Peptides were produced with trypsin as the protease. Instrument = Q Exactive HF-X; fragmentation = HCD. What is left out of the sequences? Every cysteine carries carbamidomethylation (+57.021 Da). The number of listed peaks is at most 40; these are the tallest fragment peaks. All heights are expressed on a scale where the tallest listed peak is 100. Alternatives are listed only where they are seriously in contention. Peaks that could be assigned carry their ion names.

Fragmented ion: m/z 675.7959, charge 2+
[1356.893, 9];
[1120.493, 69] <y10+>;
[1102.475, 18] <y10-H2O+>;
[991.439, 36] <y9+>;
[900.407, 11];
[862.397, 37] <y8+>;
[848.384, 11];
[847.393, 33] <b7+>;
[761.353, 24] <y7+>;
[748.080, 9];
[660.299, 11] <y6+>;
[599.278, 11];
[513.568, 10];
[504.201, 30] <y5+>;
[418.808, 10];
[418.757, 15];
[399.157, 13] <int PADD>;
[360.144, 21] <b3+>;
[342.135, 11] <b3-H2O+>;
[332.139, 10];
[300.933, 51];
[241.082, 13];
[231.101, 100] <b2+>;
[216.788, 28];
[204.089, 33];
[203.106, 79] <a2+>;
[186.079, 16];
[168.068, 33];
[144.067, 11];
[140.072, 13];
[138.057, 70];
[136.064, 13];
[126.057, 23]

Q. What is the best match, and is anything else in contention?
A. {"TEEETTRPADDS": 0.99}

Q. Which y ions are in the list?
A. y5, y6, y7, y8, y9 and y10.